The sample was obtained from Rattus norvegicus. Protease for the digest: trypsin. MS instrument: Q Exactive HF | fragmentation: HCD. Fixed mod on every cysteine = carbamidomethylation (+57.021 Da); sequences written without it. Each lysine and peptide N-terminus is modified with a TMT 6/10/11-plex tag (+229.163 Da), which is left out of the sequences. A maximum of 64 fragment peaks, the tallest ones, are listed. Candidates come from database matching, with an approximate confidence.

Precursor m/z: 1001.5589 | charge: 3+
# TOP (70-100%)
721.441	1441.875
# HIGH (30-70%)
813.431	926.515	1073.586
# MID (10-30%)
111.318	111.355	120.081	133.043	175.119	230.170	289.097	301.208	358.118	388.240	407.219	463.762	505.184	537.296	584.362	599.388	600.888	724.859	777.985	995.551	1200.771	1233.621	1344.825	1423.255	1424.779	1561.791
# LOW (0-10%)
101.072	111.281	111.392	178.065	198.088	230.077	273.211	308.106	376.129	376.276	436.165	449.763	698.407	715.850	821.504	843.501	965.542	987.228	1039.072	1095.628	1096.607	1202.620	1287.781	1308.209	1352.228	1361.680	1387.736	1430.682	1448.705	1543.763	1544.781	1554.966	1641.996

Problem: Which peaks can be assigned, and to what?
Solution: 175.119 is y1 +R, 599.388 is y5, 1200.771 is y8 +PFK, 600.888 is y8(2+), 1344.825 is y10 +GS, 1441.875 is y11 +P, 721.441 is y11(2+), 1554.966 is y12 +L, 777.985 is y12(2+), 1641.996 is y13 +S, 821.504 is y13(2+), 965.542 is y15(2+) +CQ, 1039.072 is y16(2+) +F, 1095.628 is y17(2+) +I, 1308.209 is y21(2+), 301.208 is b1 +A, 388.240 is b2 +S, 584.362 is b4 +PV, 698.407 is b5 +N, 813.431 is b6 +D, 926.515 is b7 +I, 1073.586 is b8 +F, 1233.621 is b9 +C, 1361.680 is b10 +Q, 1448.705 is b11 +S, 1561.791 is b12 +L, 1430.682 is b11-18, 1544.781 is b12-17, 273.211 is a1, 995.551 is precursor-18(3+), 230.077 is internal-ND, 289.097 is internal-CQ, 308.106 is internal-FC, 358.118 is internal-CQS-18, 376.129 is internal-CQS, 436.165 is internal-FCQ, 101.072 is immonium Q, 120.081 is immonium F, 133.043 is immonium C(cam), 230.170 is tag ion

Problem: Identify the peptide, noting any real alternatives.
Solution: ASPVNDIFCQSLPGSPFKPLTLR
Assignment confidence: high